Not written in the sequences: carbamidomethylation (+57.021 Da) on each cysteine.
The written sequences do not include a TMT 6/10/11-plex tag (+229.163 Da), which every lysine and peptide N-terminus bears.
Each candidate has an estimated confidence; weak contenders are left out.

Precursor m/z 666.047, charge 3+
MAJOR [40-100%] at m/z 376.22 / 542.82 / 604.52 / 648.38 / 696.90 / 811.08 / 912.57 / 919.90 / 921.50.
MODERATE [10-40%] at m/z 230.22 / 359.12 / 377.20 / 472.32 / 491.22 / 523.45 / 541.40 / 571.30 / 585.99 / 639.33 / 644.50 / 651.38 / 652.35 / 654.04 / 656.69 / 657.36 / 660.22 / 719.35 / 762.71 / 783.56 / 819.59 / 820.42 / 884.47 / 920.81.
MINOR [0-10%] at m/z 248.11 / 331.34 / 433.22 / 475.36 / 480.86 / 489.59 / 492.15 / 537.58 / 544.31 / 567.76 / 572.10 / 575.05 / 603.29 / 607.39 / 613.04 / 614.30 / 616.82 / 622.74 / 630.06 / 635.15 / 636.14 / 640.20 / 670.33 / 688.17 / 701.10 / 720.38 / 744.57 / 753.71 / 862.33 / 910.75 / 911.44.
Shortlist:
  EIVVLETLEDIDK plus a sodium ion in place of a proton (+21.982 Da), site not determined 90%
Peak labels: b10++ (696.90), y7++ (542.82), b12++ (811.08), y1 (376.22), y3 (604.52), b6 (912.57), b9++ (639.33), y12++ (819.59), b1 (359.12), y4 (719.35), y2 (491.22), y11++ (762.71), b2 (472.32), p-H2O+++ (660.22), b3 (571.30), b5 (783.56), y1 13C (377.20), b4 (670.33), y8++ (607.39), y4 13C (720.38), b3 13C (572.10)

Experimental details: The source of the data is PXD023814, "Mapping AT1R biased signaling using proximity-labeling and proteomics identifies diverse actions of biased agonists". Sample source (organism): Homo sapiens. Conditions of this sample: material: cells (streptavidin-enriched proximity-labeled proteins); genotype: doxycycline-inducible AT1R-APEX overexpression; extract: biotin-streptavidin enrichment; method: TMT multiplexed labeling, Orbitrap. Cleaved with trypsin. Which fragmentation method? CID. Fragment tolerance: 0.5 m/z.